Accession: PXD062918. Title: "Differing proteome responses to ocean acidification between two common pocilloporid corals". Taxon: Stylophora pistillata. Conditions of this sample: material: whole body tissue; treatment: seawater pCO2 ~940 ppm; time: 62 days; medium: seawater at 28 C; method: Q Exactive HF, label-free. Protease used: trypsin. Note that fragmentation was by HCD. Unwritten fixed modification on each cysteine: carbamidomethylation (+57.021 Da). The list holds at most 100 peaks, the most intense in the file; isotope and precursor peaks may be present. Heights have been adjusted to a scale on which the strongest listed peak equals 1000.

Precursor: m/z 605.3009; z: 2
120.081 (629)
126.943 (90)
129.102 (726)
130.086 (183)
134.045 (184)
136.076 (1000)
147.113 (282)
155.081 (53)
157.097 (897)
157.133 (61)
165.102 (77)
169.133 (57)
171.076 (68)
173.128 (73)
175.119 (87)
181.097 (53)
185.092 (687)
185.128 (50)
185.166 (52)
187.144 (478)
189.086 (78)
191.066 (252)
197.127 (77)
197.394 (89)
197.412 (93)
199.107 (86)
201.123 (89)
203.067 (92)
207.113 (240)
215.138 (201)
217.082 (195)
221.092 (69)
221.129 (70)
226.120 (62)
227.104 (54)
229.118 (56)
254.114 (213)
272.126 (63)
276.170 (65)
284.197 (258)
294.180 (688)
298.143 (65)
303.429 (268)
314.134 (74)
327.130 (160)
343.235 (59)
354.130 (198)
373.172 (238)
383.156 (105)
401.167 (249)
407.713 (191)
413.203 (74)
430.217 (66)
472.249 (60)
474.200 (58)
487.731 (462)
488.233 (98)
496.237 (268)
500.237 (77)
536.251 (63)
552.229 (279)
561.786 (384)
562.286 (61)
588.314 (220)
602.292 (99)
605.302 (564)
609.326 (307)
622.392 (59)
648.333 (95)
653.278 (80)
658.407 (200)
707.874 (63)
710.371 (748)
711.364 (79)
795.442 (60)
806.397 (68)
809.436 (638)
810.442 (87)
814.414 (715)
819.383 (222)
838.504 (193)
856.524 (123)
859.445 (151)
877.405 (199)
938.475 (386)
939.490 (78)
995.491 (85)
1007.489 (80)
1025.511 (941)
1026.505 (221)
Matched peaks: 120.08 [Imm-F] | 129.10 [y1-H2O] | 130.09 [y1-NH3] | 147.11 [y1] | 157.10 [a2] | 173.13 [int. VT-CO] | 185.09 [b2] | 187.14 [int. TL-CO] | 189.09 [int. SE-CO] | 197.13 [int. TL-H2O] | 201.12 [int. VT] | 203.07 [int. SD] | 215.14 [int. TL] | 217.08 [int. SE] | 229.12 [int. EV] | 254.11 [b3-H2O] | 272.13 [b3] | 276.17 [y2-H2O] | 294.18 [y2] | 314.13 [int. PSE] | 373.17 [a4] | 383.16 [b4-H2O] | 401.17 [b4] | 413.20 [int. PSEV] | 496.24 [y4] | 500.24 [b5] | 561.79 [y10^2+] | 562.29 [y10^2+ M+1] | 605.30 [precursor^2+] | 609.33 [y5] | 710.37 [y6] | 809.44 [y7] | 810.44 [y7 M+1] | 938.48 [y8] | 1007.49 [y9-H2O] | 1025.51 [y9]
Best candidate: SPSEVTLSDFK
Reliability: 99%
Molecular formula: C53H84N12O20
Precursor mass error: -4.3 ppm
Protein's organism: Stylophora pistillata
Observed mass: 1208.587 Da